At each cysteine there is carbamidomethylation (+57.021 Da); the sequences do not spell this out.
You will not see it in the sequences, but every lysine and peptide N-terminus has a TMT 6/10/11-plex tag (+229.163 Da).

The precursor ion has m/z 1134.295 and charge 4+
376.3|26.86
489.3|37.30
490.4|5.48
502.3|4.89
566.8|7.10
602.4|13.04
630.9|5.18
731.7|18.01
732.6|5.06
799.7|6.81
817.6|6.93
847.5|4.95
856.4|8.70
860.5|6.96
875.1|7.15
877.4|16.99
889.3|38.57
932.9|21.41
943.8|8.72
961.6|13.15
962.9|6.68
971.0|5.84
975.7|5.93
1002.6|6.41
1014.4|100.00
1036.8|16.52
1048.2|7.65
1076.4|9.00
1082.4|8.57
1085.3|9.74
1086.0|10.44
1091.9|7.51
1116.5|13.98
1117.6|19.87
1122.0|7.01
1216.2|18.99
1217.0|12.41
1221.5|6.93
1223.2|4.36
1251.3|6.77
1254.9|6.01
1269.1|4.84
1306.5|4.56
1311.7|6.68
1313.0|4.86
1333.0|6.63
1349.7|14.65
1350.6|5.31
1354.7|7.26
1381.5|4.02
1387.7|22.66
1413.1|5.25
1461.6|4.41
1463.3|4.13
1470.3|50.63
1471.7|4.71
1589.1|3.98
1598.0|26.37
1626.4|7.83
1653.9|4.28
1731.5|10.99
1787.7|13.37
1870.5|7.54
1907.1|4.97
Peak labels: 376.3 = y1, 489.3 = y2, 602.4 = y3, 731.7 = y4, 860.5 = y5, 961.6 = y6, 856.4 = y14(2+), 1254.9 = y21(2+), 502.3 = b6(2+), 630.9 = b8(2+), 817.6 = b11(2+), 875.1 = b12(2+), 932.9 = b13(2+), 1014.4 = b14(2+), 1216.2 = b18(2+), 1787.7 = b29(2+), 1085.3 = y18-H3PO4(2+), 975.7 = a6, 490.4 = y2 13C, 732.6 = y4 13C
Interpretation: RTFQQIQEEEDDDYPGSYS[Phospho]PQDPSAGPLLTEELIK (confidence 55%); alternatively RTFQQIQEEEDDDYPGSYSPQDPS[Phospho]AGPLLTEELIK (confidence 30%); alternatively RTFQQIQEEEDDDYPGSY[Phospho]SPQDPSAGPLLTEELIK (confidence 5%); alternatively RTFQQIQEEEDDDYPGS[Phospho]YSPQDPSAGPLLTEELIK (confidence 5%)
The fragments leave the site open.
Protein: Regulation of nuclear pre-mRNA domain-containing protein 1B (RPRD1B, Q9NQG5)
Residues: 148-182
Protein's organism: Homo sapiens

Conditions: The sample derives from Homo sapiens. Recorded for this sample: strain: ALL-5 primary acute lymphoblastic leukemia cells; material: cells (G1 phase, elutriated); health: acute lymphoblastic leukemia; medium: Iscove's Modified Dulbecco's Medium with supplements; extract: phosphopeptide enriched (TiO2 and Fe-NTA). The digest was prepared with trypsin. Spectra were acquired on Orbitrap Fusion Lumos. Fragment m/z values are accurate only to about 0.5.